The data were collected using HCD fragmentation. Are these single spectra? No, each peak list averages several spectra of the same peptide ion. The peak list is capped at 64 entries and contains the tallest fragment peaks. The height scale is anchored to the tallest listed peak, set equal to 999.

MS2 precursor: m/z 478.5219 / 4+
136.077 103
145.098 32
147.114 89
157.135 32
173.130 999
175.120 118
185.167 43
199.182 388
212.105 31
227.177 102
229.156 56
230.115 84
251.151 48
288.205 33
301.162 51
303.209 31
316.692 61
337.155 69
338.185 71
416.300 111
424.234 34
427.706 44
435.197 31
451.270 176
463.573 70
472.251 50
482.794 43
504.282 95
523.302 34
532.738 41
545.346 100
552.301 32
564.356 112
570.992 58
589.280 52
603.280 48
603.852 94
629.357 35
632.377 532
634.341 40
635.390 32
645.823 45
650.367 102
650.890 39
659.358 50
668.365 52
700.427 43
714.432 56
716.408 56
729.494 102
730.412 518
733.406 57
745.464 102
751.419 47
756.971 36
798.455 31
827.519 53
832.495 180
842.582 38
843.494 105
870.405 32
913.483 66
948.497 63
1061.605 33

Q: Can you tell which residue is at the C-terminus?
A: The residue is lysine (K).

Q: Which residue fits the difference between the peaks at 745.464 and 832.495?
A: gap=87.031; residue=serine (S); residue mass=87.032

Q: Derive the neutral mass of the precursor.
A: 1910.058 Da, the result of (m/z minus 1.00728) times 4.

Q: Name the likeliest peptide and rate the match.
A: SIVTNHVVTQSISELRK
P(correct): 99%

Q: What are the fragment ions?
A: 147.11 is y1 | 416.30 is y3 | 545.35 is y4 | 632.38 is y5 | 316.69 is y5^2 | 745.46 is y6 | 832.50 is y7 | 1061.61 is y9 | 504.28 is y13^3 | 570.99 is y15^3 | 751.42 is b7 | 634.34 is b6-H2O | 733.41 is b7-H2O | 173.13 is a2 | 212.11 is internal TQ-H2O | 230.12 is internal TQ

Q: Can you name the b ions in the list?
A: b7.

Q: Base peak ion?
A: That's a2 at m/z 173.130, in other words the first 2 residues (SI), charge 1+, minus CO.